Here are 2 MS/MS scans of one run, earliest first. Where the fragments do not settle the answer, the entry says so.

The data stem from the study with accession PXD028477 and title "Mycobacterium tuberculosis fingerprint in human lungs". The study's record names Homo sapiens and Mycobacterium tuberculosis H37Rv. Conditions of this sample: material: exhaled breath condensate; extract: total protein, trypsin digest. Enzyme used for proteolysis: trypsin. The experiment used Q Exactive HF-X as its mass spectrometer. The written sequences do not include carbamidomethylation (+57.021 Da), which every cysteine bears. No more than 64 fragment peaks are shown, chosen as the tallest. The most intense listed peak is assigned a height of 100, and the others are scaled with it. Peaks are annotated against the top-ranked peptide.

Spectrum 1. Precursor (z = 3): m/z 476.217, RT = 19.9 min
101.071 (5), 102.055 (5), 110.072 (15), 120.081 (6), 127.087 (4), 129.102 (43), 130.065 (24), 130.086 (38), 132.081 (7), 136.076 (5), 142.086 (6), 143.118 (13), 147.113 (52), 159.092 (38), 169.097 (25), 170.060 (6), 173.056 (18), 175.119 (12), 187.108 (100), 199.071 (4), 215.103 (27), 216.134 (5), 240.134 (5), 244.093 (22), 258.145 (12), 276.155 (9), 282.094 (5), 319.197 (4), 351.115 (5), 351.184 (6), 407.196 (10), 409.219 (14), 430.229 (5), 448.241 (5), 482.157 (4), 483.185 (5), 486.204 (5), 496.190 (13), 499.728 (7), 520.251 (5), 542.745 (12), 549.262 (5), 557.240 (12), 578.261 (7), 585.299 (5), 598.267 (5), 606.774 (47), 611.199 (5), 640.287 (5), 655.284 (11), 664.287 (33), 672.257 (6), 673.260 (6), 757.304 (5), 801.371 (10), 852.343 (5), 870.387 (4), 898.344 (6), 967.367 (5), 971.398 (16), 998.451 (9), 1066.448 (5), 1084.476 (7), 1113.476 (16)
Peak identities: no assignments
Proposed sequence: unidentified

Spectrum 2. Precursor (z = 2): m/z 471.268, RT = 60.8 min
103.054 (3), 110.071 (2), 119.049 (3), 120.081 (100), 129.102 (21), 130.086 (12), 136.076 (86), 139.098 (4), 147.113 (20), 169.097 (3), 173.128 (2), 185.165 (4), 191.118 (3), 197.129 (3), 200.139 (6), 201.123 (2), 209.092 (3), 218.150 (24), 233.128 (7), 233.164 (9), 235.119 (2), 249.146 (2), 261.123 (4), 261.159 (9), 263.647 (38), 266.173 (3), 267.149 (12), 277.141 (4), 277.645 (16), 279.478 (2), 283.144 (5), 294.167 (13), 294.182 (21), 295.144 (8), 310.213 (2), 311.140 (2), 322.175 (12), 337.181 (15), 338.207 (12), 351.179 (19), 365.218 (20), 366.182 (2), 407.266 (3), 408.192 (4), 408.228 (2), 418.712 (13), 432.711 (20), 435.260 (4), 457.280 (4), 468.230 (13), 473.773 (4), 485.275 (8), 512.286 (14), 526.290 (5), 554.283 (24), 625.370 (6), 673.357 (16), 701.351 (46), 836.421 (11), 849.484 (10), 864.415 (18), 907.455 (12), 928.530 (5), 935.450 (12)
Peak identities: no assignments
Proposed sequence: none found